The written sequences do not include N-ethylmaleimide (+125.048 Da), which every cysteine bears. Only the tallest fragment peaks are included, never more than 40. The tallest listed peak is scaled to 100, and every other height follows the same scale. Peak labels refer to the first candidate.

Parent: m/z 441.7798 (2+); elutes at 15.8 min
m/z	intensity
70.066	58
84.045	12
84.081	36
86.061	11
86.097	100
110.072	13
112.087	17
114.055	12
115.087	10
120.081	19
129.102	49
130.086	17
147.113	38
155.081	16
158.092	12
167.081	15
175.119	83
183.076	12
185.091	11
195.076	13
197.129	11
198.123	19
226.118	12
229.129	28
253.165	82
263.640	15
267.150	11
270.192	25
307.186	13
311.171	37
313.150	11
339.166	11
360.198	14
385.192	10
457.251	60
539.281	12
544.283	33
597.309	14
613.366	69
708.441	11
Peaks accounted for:
* 175.119 = y1 +R
* 613.366 = y5
* 307.186 = y5²⁺
* 270.192 = b2 +IR
* 708.441 = b6
* 158.092 = y1-NH3
* 253.165 = b2-NH3
* 197.129 = int PV
* 70.066 = imm. P
* 84.045 = imm. E-H2O
* 86.097 = imm. L/I
* 112.087 = imm. R-NH3
What it could be:
* IRPVIER [0.35]
* other [0.65]

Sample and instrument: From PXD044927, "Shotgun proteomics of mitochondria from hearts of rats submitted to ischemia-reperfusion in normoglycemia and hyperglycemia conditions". The sample was sourced from Rattus norvegicus. Conditions of this sample: material: cardiac mitochondria; treatment: ex vivo ischemia-reperfusion; medium: hyperglycemic Krebs-Henseleit buffer. The proteins had been digested by trypsin. Run on Q Exactive HF.